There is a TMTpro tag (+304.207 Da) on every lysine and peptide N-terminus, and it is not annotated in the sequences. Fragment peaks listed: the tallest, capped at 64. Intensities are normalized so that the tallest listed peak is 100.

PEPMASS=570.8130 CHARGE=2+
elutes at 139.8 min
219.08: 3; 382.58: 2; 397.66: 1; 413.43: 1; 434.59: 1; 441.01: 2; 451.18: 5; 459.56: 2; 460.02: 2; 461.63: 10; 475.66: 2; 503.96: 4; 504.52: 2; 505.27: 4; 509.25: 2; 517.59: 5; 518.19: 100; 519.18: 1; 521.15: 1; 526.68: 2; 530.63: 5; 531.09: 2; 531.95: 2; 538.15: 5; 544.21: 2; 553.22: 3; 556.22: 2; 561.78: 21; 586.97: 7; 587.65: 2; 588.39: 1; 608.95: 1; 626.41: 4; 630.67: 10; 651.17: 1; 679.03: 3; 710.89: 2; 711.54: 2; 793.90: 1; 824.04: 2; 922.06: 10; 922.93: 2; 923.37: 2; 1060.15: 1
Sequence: NIFDQLS
Probability correct: 85%
Also possible: something else - 15%
Mods: only the fixed ones | Monoisotopic mass: 1139.6147 Da | Intensity explained: 17% | Order taken from the database: N1-I2, D4-Q5, L6-S7
What each peak is: 561.78 precursor-H2O++; 922.06 b5+; 503.96 a2+; 679.03 b3+; 531.95 b2+; 922.93 b5+ isotope

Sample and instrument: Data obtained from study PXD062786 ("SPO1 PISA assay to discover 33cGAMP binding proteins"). The sample derives from Bacillus phage SPO1. Infected lysate plus ligand (200 µM) heated 48–58 °C; soluble fraction reduced, alkylated, precipitated, trypsin/LysC digested, TMTpro 16-plex labelled, pooled, high-pH fractionated (6); Orbitrap Eclipse with FAIMS, 180-min nanoLC, SPS-MS3 quantification. Conditions of this sample: material: phage-infected cell lysate; extract: soluble protein after heat treatment (PISA); multiplexed conditions: buffer control, 3′3′-cGAMP 200 µM, 3′3′-cGG 200 µM; heat gradient 48–58 °C. enzyme=trypsin. Recorded with CID fragmentation (instrument: Orbitrap Eclipse). Fragments were measured at unit resolution, so match them within 0.5 m/z.